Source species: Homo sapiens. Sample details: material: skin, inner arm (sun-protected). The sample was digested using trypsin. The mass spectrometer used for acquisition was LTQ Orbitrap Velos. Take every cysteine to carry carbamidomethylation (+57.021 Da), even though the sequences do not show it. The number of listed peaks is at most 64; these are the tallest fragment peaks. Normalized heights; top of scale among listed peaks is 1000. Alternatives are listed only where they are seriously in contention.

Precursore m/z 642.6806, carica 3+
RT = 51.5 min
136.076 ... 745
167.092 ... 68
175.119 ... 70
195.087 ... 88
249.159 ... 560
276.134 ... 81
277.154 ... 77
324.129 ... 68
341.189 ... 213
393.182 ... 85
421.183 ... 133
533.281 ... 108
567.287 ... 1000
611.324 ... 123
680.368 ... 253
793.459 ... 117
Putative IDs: {"YLEGTGSVAGVVLLPEGHK": "90%"}
Modifications: none
Elemental formula: C87H140N22O27
Theoretical neutral mass: 1925.0258 Da
Mass error: -3.0 ppm
Share of listed intensity explained: 88%
Cleavages seen: 5 of 18
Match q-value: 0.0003
Protein: Epiplakin (EPPK1, P58107)
Position in protein: 280-298
Organism: Homo sapiens
Precursor neutral mass: 1925.020 Da
Order not shown by the fragments: Y1-L2, E3-V12, P15-E16, G17-K19
Fragment ions:
567.287  y5
136.076  Imm-Y
249.159  a2
680.368  y6
341.189  y3
421.183  internal-PEGH
793.459  y7
195.087  internal-GH
277.154  b2
167.092  internal-GH-CO
324.129  internal-EGH